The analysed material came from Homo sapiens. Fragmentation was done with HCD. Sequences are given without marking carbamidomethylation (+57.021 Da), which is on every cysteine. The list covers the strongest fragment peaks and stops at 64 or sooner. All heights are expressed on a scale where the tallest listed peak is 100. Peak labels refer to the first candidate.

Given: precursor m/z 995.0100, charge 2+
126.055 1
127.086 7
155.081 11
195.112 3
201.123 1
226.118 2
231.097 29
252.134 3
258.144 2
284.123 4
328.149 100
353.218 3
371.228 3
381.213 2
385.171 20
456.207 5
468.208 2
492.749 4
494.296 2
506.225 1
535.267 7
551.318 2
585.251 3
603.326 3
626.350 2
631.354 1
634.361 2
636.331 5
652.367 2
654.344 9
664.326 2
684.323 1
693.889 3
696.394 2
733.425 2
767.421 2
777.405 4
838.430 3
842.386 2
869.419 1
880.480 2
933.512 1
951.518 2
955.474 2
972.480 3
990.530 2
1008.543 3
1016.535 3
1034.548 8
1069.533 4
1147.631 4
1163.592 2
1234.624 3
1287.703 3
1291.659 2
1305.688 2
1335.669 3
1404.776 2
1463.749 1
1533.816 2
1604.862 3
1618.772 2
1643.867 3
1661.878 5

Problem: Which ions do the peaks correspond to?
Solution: 231.097 y2+, 328.149 y3+, 385.171 y4+, 456.207 y5+, 585.251 y6+, 684.323 y7+, 842.386 y9+, 955.474 y10+, 1335.669 y14+, 1618.772 y17+, 371.228 b4+, 654.344 b7+, 838.430 b9+, 1034.548 b11+, 1147.631 b12+, 1305.688 b14+, 1404.776 b15+, 1533.816 b16+, 1604.862 b17+, 1661.878 b18+, 353.218 b4-H2O+, 636.331 b7-H2O+, 1016.535 b11-H2O+, 1287.703 b14-H2O+, 1643.867 b18-H2O+, 626.350 a7+, 127.086 internal-PG-CO, 155.081 internal-PG, 195.112 internal-PP, 201.123 internal-LS, 226.118 internal-AGP, 252.134 internal-GPP, 258.144 internal-GLS, 284.123 internal-PGE, 381.213 internal-PSPV, 468.208 internal-PGEPS, 494.296 internal-PSPVL, 551.318 internal-PSPVLG

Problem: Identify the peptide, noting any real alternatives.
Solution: LGLSPGEPSPVLGTVEAGPPD, 99%

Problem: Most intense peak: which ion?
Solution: The peak at m/z 328.149 belongs to y3+, i.e. the last 3 residues (PPD), charge 1+.

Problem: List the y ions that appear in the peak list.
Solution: y2, y3, y4, y5, y6, y7, y9, y10, y14 and y17.

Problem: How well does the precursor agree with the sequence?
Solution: -2.4 ppm, based on a calculated m/z of 995.0124.